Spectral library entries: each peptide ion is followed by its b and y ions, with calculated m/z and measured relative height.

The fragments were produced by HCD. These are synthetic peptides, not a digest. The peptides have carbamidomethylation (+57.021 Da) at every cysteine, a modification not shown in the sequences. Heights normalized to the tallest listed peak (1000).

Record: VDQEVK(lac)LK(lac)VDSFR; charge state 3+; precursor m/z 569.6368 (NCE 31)
175.12 ; intensité 390 = y(1),
215.10 ; intensité 130 = b(2),
312.16 ; intensité 111 = y(5) 2+,
322.19 ; intensité 91 = y(2),
343.16 ; intensité 96 = b(3),
386.20 ; intensité 66 = b(6) 2+,
409.22 ; intensité 308 = y(3),
412.22 ; intensité 125 = y(6) 2+,
468.76 ; intensité 147 = y(7) 2+,
472.20 ; intensité 309 = b(4),
524.25 ; intensité 1000 = y(4),
568.82 ; intensité 52 = y(8) 2+,
571.27 ; intensité 249 = b(5),
623.31 ; intensité 833 = y(5),
693.36 ; intensité 15 = b(11) 2+,
771.39 ; intensité 198 = b(6),
804.42 ; intensité 62 = y(12) 2+,
823.43 ; intensité 419 = y(6),
884.47 ; intensité 28 = b(7),
936.51 ; intensité 361 = y(7),
1136.63 ; intensité 37 = y(8)

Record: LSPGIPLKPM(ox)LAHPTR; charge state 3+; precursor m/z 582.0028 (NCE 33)
175.12 ; intensité 113 = y(1),
201.12 ; intensité 88 = b(2),
255.64 ; intensité 9 = y(4) 2+,
355.20 ; intensité 52 = b(4),
373.22 ; intensité 104 = y(3),
421.22 ; intensité 9 = y(7) 2+,
468.28 ; intensité 17 = b(5),
469.75 ; intensité 128 = y(8) 2+,
510.28 ; intensité 72 = y(4),
533.79 ; intensité 186 = y(9) 2+,
581.32 ; intensité 115 = y(5),
590.34 ; intensité 42 = y(10) 2+,
638.86 ; intensité 1000 = y(11) 2+,
686.39 ; intensité 8 = b(13) 2+,
694.40 ; intensité 24 = y(6),
695.41 ; intensité 47 = y(12) 2+,
723.92 ; intensité 104 = y(13) 2+,
772.44 ; intensité 101 = y(14) 2+,
815.96 ; intensité 9 = y(15) 2+,
841.43 ; intensité 22 = y(7),
938.49 ; intensité 466 = y(8),
1066.58 ; intensité 40 = y(9),
1179.67 ; intensité 12 = y(10),
1276.72 ; intensité 48 = y(11)

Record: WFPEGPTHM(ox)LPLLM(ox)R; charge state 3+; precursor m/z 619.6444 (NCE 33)
175.12 ; intensité 447 = y(1),
323.19 ; intensité 92 = y(5) 2+,
334.15 ; intensité 240 = b(2),
435.24 ; intensité 101 = y(3),
521.78 ; intensité 171 = y(8) 2+,
548.32 ; intensité 70 = y(4),
620.83 ; intensité 72 = y(10) 2+,
645.38 ; intensité 818 = y(5),
649.34 ; intensité 478 = y(11) 2+,
713.86 ; intensité 153 = y(12) 2+,
758.46 ; intensité 272 = y(6),
762.39 ; intensité 1000 = y(13) 2+,
835.92 ; intensité 88 = y(14) 2+,
905.49 ; intensité 173 = y(7),
1042.55 ; intensité 86 = y(8)

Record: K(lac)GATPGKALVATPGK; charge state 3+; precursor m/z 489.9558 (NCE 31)
147.11 ; intensité 924 = y(1),
204.13 ; intensité 199 = y(2),
258.14 ; intensité 312 = b(2),
286.67 ; intensité 20 = y(6) 2+,
301.19 ; intensité 1000 = y(3),
356.70 ; intensité 195 = b(7) 2+,
378.73 ; intensité 28 = y(8) 2+,
392.22 ; intensité 24 = b(8) 2+,
402.23 ; intensité 118 = y(4),
448.76 ; intensité 123 = b(9) 2+,
473.27 ; intensité 913 = y(5),
498.30 ; intensité 27 = b(10) 2+,
519.82 ; intensité 30 = y(11) 2+,
527.28 ; intensité 90 = b(5),
572.34 ; intensité 451 = y(6),
584.30 ; intensité 25 = b(6),
685.42 ; intensité 277 = y(7),
712.40 ; intensité 261 = b(7),
756.46 ; intensité 208 = y(8),
783.44 ; intensité 365 = b(8),
896.52 ; intensité 328 = b(9),
995.59 ; intensité 41 = b(10)

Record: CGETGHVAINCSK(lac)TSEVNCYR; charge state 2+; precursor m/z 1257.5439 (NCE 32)
175.12 ; intensité 56 = y(1),
1005.46 ; intensité 23 = y(16) 2+,
1149.02 ; intensité 14 = y(19) 2+,
1315.59 ; intensité 1000 = y(10)